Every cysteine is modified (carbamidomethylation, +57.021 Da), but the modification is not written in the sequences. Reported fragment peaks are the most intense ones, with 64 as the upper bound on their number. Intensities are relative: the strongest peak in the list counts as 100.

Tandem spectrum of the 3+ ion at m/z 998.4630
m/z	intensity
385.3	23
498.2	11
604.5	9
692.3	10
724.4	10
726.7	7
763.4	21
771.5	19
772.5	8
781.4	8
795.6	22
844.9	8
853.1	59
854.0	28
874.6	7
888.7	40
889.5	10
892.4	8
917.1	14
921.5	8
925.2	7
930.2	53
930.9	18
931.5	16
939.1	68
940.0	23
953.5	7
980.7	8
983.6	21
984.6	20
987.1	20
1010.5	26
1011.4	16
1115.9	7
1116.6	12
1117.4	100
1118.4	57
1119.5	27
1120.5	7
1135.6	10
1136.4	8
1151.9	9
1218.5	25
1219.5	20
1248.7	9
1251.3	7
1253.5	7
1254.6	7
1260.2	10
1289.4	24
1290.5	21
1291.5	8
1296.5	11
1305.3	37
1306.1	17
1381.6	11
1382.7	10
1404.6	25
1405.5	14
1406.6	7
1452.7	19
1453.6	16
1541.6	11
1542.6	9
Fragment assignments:
m/z 385.3: b3
m/z 498.2: b4
m/z 692.3: y6
m/z 724.4: b6
m/z 726.7: b13^2+
m/z 763.4: y7 or b7-H2O
m/z 771.5: y14^2+
m/z 781.4: b7
m/z 795.6: b14^2+
m/z 853.1: b15^2+
m/z 888.7: b16^2+
m/z 892.4: y8
m/z 930.2: b17-H2O^2+
m/z 939.1: b17^2+
m/z 1010.5: b9
m/z 1011.4: b9 iso1
m/z 1115.9: b20^2+
m/z 1117.4: y10
m/z 1118.4: y10 iso1
m/z 1135.6: y21^2+
m/z 1151.9: b21^2+
m/z 1218.5: y11
m/z 1219.5: y11 iso1
m/z 1248.7: y23^2+
m/z 1253.5: b11
m/z 1289.4: y12
m/z 1290.5: y12 iso1
m/z 1305.3: y24^2+
m/z 1381.6: b12
m/z 1382.7: b12 iso1
m/z 1404.6: y13
m/z 1405.5: y13 iso1
m/z 1452.7: b13
m/z 1453.6: b13 iso1
m/z 1541.6: y14
m/z 1542.6: y14 iso1
Possible peptides:
1) RLDLPEGNDGWQAHDATPQEASEGIMR (firm)
Chemical formula: C125H193N39O45S | Theoretical neutral mass: 2992.3733 Da | Mass error: -2.1 ppm | Organism: Magallana gigas | Precursor neutral mass: 2992.367 Da | Order taken from the database: R1-D3, P5-E6, N8-D9, G10-W11, P18-Q19, S22-R27

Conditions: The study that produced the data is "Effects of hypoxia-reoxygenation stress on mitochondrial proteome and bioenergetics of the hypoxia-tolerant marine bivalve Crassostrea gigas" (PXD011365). Organism of origin: Magallana gigas. Sample conditions: material: gill mitochondria; extract: phosphoprotein-enriched mitochondrial proteins. Proteolytic enzyme: trypsin. Fragments were measured at unit resolution, so match them within 0.5 m/z.